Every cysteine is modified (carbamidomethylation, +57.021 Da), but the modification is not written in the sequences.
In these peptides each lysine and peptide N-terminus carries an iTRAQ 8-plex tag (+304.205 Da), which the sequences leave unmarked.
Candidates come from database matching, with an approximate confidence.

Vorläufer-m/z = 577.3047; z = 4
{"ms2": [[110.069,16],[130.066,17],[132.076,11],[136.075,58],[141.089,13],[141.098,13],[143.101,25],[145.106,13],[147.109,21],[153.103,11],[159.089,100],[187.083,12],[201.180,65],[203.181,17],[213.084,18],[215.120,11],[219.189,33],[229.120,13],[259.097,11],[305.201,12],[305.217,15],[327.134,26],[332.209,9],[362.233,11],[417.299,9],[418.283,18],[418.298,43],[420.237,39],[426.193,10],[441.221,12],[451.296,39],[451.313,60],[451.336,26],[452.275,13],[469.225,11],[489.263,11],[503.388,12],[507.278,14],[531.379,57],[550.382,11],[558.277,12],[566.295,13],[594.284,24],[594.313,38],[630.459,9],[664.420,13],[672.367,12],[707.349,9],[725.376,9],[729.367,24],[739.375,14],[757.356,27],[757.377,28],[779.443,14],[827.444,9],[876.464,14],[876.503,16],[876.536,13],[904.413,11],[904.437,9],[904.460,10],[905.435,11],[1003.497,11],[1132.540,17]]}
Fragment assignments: 136.075 Y immonium | 159.089 W immonium | 420.237 b1 | 451.313 y1 | 489.263 b2-H2O | 507.278 b2 | 550.382 y2 | 566.295 a3 | 594.313 b3 | 664.420 y3 | 729.367 a4 | 757.377 b4 | 904.437 b5 | 1003.497 b6 | 1132.540 b7
Top hit: N(deam)SSYFVEWIPNNVK, 90%
Monoisotopic mass: 2305.2204 Da
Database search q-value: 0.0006
Precursor neutral mass: 2305.190 Da

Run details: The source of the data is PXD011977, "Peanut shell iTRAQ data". organism=Arachis hypogaea. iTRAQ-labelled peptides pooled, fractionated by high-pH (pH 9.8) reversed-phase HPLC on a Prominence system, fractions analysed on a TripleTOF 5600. Conditions of this sample: run type: fraction series; material: shell; extract: high-pH reversed-phase peptide fraction; itraq channels: mixed treatment conditions. Enzyme: trypsin. Instrument = TripleTOF 5600.